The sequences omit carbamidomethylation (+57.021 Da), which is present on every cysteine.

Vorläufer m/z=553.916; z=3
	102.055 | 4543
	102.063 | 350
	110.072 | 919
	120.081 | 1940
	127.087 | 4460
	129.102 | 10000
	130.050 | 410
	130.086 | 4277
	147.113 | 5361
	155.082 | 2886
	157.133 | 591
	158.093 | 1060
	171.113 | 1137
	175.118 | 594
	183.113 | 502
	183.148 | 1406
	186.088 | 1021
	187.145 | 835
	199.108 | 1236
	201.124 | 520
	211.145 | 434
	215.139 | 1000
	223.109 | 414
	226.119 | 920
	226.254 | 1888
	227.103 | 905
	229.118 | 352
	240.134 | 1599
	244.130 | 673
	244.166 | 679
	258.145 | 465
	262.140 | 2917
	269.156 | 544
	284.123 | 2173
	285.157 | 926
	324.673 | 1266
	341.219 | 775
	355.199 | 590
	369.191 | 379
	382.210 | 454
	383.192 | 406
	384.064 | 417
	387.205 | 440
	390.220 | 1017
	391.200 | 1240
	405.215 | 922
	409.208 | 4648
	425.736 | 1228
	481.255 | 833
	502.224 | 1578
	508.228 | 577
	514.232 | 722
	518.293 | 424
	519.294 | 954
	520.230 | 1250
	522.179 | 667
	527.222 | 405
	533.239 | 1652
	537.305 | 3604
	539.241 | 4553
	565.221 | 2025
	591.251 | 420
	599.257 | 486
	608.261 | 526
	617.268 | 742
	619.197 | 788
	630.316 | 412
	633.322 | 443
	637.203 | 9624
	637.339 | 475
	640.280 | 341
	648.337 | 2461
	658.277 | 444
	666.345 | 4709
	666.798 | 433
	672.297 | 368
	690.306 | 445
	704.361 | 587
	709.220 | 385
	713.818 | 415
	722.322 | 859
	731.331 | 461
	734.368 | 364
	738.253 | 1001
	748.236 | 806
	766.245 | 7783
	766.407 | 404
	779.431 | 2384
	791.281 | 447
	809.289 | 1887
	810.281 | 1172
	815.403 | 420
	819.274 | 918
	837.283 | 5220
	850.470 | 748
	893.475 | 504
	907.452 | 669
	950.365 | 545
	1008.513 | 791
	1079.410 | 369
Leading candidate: TPEVDDEALEKFDK plus an aluminium ion in place of three protons (+23.958 Da), site not determined
Posterior probability: 90%
Protein: Beta-lactoglobulin (LGB, P02754) | Precursor neutral mass: 1658.726 Da
Ion assignments: 129.10 y(1)-18; 147.11 y(1); 666.35 y(5); 409.21 y(3); 102.06 imm E; 130.09 y(1)-17; 537.31 y(4); 262.14 y(2); 648.34 y(5)-18; 779.43 y(6); 120.08 imm F; 324.67 y(5)-18^2+; 520.23 y(13)^3+; 391.20 y(3)-18; 199.11 b(2); 425.74 y(7)^2+; 810.28 b(7); 171.11 a(2); 390.22 y(6)^2+; 519.29 y(4)-18; 405.22 int(EKF); 722.32 y(12)-18^2+; 481.26 y(8)-18^2+; 850.47 y(7); 617.27 y(10)^2+; 244.13 y(2)-18; 269.16 y(4)^2+; 608.26 y(10)-18^2+; 731.33 y(12)^2+; 658.28 y(11)-17^2+; 387.21 int(EKF-18); 666.80 y(11)^2+; 384.06 int(DD(al)E)

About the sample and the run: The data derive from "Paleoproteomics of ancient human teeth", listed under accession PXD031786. The sample comes from Homo sapiens. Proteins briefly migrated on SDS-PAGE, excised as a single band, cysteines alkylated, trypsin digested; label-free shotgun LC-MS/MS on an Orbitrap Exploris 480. Recorded for this sample: material: ancient tooth. Proteins were cut into peptides with trypsin. The instrument was Orbitrap Exploris 480.